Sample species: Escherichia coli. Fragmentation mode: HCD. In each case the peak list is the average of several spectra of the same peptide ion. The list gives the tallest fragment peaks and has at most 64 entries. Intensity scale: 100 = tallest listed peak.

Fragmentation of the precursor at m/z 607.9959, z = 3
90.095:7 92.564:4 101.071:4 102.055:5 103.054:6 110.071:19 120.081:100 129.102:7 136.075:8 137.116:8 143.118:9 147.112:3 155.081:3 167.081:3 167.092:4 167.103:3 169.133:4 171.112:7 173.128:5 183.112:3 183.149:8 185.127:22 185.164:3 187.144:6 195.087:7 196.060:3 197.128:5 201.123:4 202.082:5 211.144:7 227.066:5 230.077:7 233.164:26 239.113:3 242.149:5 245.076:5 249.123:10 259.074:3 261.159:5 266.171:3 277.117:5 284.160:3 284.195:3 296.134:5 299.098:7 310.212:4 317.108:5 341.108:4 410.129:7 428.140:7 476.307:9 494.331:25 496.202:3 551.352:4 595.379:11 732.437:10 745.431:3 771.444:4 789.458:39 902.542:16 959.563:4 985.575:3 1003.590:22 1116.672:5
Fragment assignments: [(185.127, "y1"), (284.195, "y2"), (494.331, "y4"), (595.379, "y5"), (732.437, "y6"), (789.458, "y7"), (902.542, "y8"), (1003.590, "y9"), (1116.672, "y10"), (261.159, "b2"), (771.444, "y7-H2O"), (985.575, "y9-H2O"), (233.164, "a2"), (143.118, "int(IG-CO)"), (167.092, "int(GH-CO)"), (171.112, "int(IG)"), (173.128, "int(SL-CO)"), (183.112, "int(SL-H2O)"), (183.149, "int(PL-CO)"), (195.087, "int(GH)"), (201.123, "int(SL)"), (202.082, "int(NS)"), (211.144, "int(PL)"), (227.066, "int(ED-H2O)"), (230.077, "int(DN)"), (239.113, "int(HT)"), (245.076, "int(ED)"), (249.123, "int(FE-CO)"), (277.117, "int(FE)"), (296.134, "int(GHT)"), (299.098, "int(DNS-H2O)"), (310.212, "int(PLV)"), (317.108, "int(DNS)"), (102.055, "immonium E"), (110.071, "immonium H"), (120.081, "immonium F")]
Sequences that fit: {"IFEDNSLTIGHTPLVR[+10.0083]": "almost certain, 99%"}
Modified residues: a heavy SILAC label on R16 | Formula: C75[13C]6H130N18[15N]4O25 | Bond coverage: 10 of 15 | Organism: Escherichia coli | Order taken from the database: I1-F2, E3-S6, P13-L14